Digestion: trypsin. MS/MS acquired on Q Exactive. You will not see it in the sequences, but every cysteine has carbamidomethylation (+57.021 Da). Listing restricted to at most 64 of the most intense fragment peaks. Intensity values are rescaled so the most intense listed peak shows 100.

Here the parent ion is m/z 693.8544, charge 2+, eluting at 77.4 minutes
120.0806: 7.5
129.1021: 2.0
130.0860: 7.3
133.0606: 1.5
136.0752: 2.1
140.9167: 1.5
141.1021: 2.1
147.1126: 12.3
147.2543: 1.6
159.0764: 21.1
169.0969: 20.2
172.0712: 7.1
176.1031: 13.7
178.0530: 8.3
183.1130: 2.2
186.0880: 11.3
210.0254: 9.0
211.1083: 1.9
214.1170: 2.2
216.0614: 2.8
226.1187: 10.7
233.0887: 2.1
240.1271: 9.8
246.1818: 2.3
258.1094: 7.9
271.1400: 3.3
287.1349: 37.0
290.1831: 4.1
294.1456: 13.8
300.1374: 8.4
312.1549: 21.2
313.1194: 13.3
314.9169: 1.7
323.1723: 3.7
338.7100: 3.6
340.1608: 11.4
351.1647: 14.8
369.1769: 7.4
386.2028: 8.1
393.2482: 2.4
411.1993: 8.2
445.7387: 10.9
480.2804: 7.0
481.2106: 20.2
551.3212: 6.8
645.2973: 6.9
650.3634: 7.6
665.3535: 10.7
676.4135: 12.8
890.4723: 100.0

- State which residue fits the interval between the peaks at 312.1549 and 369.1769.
  A difference of 57.0220 is observed; it matches glycine (G), residue mass 57.0215.

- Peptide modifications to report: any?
  Yes, this peptide has cyclisation to pyroglutamate on the N-terminus.

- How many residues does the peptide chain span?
  Peptide length = 13 residues.

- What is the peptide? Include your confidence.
  [-17.0265]-QVTGQPQNASFVK (very strong, 99%)

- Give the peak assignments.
  F immonium at 120.0806; y1-H2O at 129.1021; y1-NH3 at 130.0860; y1 at 147.1126; internal-TG at 159.0764; a2 at 183.1130; internal-GQ at 186.0880; b2 at 211.1083; internal-QP at 226.1187; y2 at 246.1818; internal-TGQ at 287.1349; b3-H2O at 294.1456; b3 at 312.1549; internal-PQN at 340.1608; b4-H2O at 351.1647; b4 at 369.1769; internal-VTGQ at 386.2028; y3 at 393.2482; internal-GQPQ at 411.1993; y8 2+ at 445.7387; y4 at 480.2804; y5 at 551.3212; internal-PQNASF at 645.2973; y6 at 665.3535; y8 at 890.4723

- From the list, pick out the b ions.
  b2, b3 and b4.

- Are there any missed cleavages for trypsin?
  It has none.